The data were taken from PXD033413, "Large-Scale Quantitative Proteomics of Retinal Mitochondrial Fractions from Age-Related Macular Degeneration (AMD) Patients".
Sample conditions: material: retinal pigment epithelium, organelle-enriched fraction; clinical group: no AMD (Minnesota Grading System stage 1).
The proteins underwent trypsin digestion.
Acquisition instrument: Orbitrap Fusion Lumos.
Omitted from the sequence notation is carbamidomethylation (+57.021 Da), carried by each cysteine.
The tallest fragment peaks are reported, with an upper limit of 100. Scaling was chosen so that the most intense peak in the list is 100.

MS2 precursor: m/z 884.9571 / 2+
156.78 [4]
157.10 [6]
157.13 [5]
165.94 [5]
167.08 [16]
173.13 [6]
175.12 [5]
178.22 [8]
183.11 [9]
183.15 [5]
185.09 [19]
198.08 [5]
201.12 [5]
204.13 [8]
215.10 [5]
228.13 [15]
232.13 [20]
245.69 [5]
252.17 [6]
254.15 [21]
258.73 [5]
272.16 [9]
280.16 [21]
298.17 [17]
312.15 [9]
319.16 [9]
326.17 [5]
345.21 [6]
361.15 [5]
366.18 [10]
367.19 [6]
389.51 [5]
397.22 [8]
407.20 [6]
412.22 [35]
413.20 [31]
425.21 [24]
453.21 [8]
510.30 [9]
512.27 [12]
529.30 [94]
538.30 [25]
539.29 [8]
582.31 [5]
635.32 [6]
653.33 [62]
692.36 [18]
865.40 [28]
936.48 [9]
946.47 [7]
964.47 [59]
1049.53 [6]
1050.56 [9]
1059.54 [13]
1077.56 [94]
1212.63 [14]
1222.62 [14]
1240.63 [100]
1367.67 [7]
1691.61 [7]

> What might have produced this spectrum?
SLSHIDPDVLYPSLNV, 0.99

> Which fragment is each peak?
157.10 int(PS-CO)
167.08 int(PS-H2O)
173.13 a2
183.11 b2-H2O
185.09 int(PS)
201.12 b2
215.10 y2-NH3
228.13 int(LN)
232.13 y2
280.16 int(PSL-H2O)
298.17 int(PSL)
312.15 int(PDV)
345.21 y3
366.18 int(HID)
397.22 a4
407.20 b4-H2O
412.22 int(PSLN)
425.21 b4
453.21 int(SHID)
510.30 a5
512.27 y5-NH3
529.30 y5
538.30 b5
539.29 b10²⁺
635.32 b6-H2O
653.33 b6
692.36 y6
865.40 b8
936.48 a9
946.47 b9-H2O
964.47 b9
1059.54 b10-H2O
1077.56 b10
1212.63 a11
1222.62 b11-H2O
1240.63 b11

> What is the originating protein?
Alpha-1,3/1,6-mannosyltransferase ALG2 (ALG2, Q9H553), residues 190 to 205.

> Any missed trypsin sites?
No site was missed.